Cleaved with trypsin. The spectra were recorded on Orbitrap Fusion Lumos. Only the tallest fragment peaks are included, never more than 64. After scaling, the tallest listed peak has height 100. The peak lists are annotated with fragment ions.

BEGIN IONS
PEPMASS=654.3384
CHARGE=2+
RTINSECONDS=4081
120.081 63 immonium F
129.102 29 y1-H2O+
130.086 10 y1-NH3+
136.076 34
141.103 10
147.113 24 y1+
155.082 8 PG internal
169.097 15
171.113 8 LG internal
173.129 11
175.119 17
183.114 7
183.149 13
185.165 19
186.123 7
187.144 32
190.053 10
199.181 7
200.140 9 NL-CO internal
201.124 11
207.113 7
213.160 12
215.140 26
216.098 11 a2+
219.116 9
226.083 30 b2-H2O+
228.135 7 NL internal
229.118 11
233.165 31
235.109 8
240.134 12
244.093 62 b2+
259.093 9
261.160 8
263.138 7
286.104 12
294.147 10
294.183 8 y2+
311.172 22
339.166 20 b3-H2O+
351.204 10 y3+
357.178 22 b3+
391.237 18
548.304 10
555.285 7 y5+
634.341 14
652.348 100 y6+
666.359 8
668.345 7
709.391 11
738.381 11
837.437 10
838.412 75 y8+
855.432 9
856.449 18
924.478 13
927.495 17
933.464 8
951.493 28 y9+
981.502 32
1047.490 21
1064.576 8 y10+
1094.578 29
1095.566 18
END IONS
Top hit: ENLLGEPGFGFK, 0.99
Mods: none
Formula: C61H90N14O18
Mass error: +5.0 ppm
Share of listed intensity explained: 46%
Bond coverage: 8 of 11
Observed mass: 1306.662 Da
Order not shown by the fragments: E1-N2, G5-E6, G8-F9